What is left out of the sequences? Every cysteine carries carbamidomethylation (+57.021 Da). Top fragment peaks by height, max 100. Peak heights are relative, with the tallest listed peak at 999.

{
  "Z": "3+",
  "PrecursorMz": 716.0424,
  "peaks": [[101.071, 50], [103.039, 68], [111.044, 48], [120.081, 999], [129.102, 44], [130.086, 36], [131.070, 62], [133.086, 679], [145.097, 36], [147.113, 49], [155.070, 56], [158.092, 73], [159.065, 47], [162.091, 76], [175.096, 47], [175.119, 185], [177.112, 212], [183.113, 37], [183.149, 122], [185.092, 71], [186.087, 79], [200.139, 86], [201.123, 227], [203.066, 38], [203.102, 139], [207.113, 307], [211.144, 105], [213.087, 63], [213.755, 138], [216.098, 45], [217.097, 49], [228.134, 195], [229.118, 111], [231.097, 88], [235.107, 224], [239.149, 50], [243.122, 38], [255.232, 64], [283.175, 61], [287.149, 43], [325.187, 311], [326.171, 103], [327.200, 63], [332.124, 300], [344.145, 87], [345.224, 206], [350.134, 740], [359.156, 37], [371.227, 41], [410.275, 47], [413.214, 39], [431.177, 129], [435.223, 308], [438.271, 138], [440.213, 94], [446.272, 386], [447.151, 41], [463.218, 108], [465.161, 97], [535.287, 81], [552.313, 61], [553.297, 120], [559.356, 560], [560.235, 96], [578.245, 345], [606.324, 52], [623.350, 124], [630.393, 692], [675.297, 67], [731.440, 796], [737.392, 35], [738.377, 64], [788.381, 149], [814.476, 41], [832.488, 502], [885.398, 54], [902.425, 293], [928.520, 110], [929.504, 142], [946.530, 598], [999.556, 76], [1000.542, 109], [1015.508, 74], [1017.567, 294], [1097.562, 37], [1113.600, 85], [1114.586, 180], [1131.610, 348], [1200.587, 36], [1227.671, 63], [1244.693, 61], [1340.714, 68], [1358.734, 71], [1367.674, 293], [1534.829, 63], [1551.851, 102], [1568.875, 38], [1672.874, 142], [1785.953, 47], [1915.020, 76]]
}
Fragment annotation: 175.119 y1 | 345.224 y3 | 446.272 y4 | 559.356 y5 | 630.393 y6 | 731.440 y7 | 832.488 y8 | 946.530 y9 | 1017.567 y10 | 1131.610 y11 | 1244.693 y12 | 1358.734 y13 | 1568.875 y15 | 235.107 b2 | 350.134 b3 | 463.218 b4 | 578.245 b5 | 675.297 b6 | 788.381 b7 | 902.425 b8 | 1015.508 b9 | 1200.587 b11 | 158.092 y1-NH3 | 814.476 y8-H2O | 928.520 y9-H2O | 929.504 y9-NH3 | 999.556 y10-H2O | 1000.542 y10-NH3 | 1113.600 y11-H2O | 1114.586 y11-NH3 | 1227.671 y12-NH3 | 1340.714 y13-H2O | 1551.851 y15-NH3 | 217.097 b2-H2O | 332.124 b3-H2O | 560.235 b5-H2O | 885.398 b8-NH3 | 207.113 a2 | 435.223 a4 | 183.149 int(PL-CO) | 185.092 int(DP-CO) | 186.087 int(NA) | 200.139 int(LN-CO) | 201.123 int(DI-CO) | 203.066 int(SD) | 203.102 int(TT) | 211.144 int(PL) | 213.087 int(DP) | 216.098 int(NT) | 228.134 int(LN) | 229.118 int(DI) | 325.187 int(PLN) | 326.171 int(IDP) | 344.145 int(DID) | 413.214 int(NLNA) | 431.177 int(SDID) | 438.271 int(PLNL) | 440.213 int(DPLN) | 552.313 int(PLNLN) | 623.350 int(PLNLNA) | 120.081 imm F
Likeliest peptide: FSDIDPLNLNANTTALTGIR
Confidence: confident, 99%
Modified residues: none
Chemical formula: C93H152N26O32
Monoisotopic mass: 2145.1066 Da
Cleavages seen: 17 of 19
Measured neutral mass: 2145.105 Da

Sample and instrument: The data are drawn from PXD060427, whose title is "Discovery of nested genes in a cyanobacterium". Species of origin: Synechocystis sp. PCC 6803. Conditions of this sample: strain: PCC 6803 wild type; material: cells; genotype: wild type carrying rhamnose-inducible FLAG-tagged protein plasmid; medium: CD medium, high-density cultivation; time: 24 h after rhamnose induction; extract: anti-FLAG co-immunoprecipitation eluate. The protease here was trypsin. For these measurements the instrument was Q Exactive HF. Charge deconvolution was applied to those fragments whose charge was readable.